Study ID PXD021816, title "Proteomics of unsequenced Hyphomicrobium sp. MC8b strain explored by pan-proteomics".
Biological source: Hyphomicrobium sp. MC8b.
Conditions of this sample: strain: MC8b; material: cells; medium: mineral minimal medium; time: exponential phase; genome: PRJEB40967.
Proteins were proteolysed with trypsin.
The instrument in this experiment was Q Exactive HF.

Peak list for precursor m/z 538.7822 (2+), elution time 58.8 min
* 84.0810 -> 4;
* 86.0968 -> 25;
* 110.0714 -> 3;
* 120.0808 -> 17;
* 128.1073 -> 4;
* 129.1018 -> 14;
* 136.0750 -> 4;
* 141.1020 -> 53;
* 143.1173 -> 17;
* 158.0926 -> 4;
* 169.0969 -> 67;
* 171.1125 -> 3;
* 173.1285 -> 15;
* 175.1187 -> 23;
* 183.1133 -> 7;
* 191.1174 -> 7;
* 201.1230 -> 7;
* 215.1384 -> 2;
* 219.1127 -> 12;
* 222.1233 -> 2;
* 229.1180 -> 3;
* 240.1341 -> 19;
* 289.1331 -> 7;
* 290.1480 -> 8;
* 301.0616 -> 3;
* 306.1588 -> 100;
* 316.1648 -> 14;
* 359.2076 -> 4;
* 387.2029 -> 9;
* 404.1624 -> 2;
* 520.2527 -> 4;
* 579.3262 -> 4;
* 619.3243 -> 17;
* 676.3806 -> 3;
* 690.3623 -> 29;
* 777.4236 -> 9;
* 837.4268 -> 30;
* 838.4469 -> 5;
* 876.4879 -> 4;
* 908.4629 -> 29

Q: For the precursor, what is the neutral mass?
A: The calculation (m/z − 1.00728) × 2 returns 1075.550 Da.

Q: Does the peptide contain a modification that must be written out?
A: No.

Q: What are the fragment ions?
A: [(120.08, "immonium F"), (141.10, "a2"), (143.12, "int AV-28"), (158.09, "y1-17"), (169.10, "b2"), (171.11, "int AV"), (175.12, "y1"), (191.12, "int AF-28"), (219.11, "int AF"), (222.12, "b3-18"), (240.13, "b3"), (289.13, "y2-17"), (290.15, "int AFA"), (306.16, "y2"), (316.16, "int PAF"), (359.21, "a4"), (387.20, "b4"), (404.16, "y3-17"), (520.25, "y4"), (619.32, "y5"), (690.36, "y6"), (837.43, "y7"), (908.46, "y8")]

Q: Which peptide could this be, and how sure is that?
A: APAFAVVDMR (99%)

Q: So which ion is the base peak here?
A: That's y2 at m/z 306.1588, in other words the last 2 residues (MR), charge 1+.

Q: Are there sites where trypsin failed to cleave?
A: No, none.

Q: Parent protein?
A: Two-component system, response regulator RegA (SAMN04488557_0031, A0A1I7MTG7, Hyphomicrobium facile), residues 60 to 69 (other genes whose proteins hold it: 1).

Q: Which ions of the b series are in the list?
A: b2, b3 and b4.